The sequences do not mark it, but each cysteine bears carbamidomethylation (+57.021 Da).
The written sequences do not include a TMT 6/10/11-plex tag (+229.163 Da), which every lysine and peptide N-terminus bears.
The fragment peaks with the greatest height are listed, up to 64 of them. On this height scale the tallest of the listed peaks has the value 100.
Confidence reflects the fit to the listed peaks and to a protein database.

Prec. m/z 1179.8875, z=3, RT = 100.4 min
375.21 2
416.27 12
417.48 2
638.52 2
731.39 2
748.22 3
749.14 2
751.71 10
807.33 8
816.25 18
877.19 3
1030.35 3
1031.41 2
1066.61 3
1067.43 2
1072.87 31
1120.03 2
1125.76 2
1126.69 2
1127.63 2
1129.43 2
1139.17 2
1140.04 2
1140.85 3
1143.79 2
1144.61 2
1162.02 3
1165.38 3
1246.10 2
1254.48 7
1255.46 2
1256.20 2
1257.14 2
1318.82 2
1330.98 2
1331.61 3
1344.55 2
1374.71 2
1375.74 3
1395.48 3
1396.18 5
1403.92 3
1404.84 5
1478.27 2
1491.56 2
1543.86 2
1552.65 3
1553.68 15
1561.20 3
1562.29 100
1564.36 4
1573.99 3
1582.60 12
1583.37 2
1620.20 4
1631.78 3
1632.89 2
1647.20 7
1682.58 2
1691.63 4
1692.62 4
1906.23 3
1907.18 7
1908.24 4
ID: ADPAFGLESSGIAGTTSDEPERIEESGN[+0.9840]DEAR
Conf.: 40%
Other contenders: ADPAFGLESSGIAGTTSDEPERIEESGNDEAR as its M+1 isotope 10%
Precursor neutral mass: 3536.641 Da
Peak annotations (top candidate):
mz,ion
816.25,y14^2+
1553.68,y30-NH3^2+
416.27,b2
1582.60,b29^2+
751.71,y13^2+ or b14^2+
1254.48,y24^2+
1375.74,y26^2+
1030.35,b8
1631.78,y14
1330.98,b24^2+
1031.41,b8 isotope
1632.89,y14 isotope
1374.71,b12

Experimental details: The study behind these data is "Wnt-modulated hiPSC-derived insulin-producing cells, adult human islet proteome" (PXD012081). The sample analysed here came from Homo sapiens. Digestion was done with trypsin. Acquired on Orbitrap Fusion with CID. Fragment tolerance: 0.5 m/z.